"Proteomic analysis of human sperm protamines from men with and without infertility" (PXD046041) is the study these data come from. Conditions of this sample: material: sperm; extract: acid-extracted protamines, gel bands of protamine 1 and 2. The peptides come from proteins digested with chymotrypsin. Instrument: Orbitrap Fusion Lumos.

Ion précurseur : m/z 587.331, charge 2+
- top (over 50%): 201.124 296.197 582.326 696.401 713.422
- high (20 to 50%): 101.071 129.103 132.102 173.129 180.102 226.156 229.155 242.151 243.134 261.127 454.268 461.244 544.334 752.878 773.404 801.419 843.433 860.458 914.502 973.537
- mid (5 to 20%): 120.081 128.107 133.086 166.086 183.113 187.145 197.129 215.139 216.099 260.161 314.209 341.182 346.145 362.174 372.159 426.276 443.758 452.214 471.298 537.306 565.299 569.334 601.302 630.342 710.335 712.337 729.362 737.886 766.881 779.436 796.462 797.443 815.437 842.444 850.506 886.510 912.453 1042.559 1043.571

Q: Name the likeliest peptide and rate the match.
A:
* VTIM(+15.99)PKDIQL (firm, 99%)

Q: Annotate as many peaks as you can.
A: 101.071 imm. Q, 132.102 y1, 173.129 a2, 183.113 b2-H2O, 187.145 internal TI-CO, 197.129 internal TI-H2O, 201.124 b2, 215.139 internal TI, 226.156 internal PK, 242.151 y2-H2O, 243.134 y2-NH3, 260.161 y2, 261.127 internal IM(+15.99), 296.197 b3-H2O, 314.209 b3, 341.182 internal PKD, 362.174 internal TIM(+15.99), 454.268 internal PKDI, 461.244 b4, 582.326 internal PKDIQ, 696.401 y6-NH3, 713.422 y6, 796.462 y7-CH4SO, 801.419 b7, 842.444 y7-H2O, 843.433 y7-NH3, 850.506 b8-CH4SO, 860.458 y7, 886.510 a8, 914.502 b8, 973.537 y8, 1042.559 b9, 1043.571 b9 isotope

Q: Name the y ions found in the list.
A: y1, y2, y6, y7 and y8.

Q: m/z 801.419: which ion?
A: Peak m/z 801.419 -> b7: the first 7 residues (VTIMPKD), charge 1+.